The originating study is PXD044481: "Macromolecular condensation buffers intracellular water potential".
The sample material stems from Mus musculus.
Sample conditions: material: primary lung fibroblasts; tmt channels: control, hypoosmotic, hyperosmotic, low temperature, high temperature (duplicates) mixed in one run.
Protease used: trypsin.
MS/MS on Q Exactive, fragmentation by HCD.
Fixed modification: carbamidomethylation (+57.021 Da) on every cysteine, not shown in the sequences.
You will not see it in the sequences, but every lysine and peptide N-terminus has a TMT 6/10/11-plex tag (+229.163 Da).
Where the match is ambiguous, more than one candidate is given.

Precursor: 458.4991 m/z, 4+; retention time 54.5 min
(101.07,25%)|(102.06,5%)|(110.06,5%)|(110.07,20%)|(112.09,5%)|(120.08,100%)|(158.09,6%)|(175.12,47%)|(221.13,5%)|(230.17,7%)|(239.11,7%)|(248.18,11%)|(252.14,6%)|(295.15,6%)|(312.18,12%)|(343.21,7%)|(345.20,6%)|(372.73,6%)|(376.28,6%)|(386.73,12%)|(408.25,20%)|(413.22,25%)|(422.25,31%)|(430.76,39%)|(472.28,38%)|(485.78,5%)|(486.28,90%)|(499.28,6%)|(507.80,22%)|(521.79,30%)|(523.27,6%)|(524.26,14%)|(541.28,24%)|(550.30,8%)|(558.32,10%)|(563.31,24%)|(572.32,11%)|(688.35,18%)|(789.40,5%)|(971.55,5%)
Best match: GRLESAQATFQTHR
ID confidence: very high, 99%
Modifications: only the fixed ones
Theoretical neutral mass: 1829.9699 Da
Bond coverage: 10 of 13
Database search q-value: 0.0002
Protein match: Arfaptin-2 (Arfip2, Q8K221)
Position in protein: 256-269
Taxon: Mus musculus
Stretches of unproven order: G1-E4
Peaks accounted for: y1 175.12, y2 312.18, y3 413.22, y4 541.28, y5 688.35, y6 789.40, b4++ 343.21, b5++ 386.73, b6++ 422.25, b7 971.55, b7++ 486.28, b8++ 521.79, b9++ 572.32, y1-NH3 158.09, y2-NH3 295.15, y4-H2O 523.27, y4-NH3 524.26, b9-H2O++ 563.31, int. TH 239.11, imm. Q 101.07, imm. E 102.06, imm. H 110.07, imm. R-NH3 112.09, imm. F 120.08, intact tag 230.17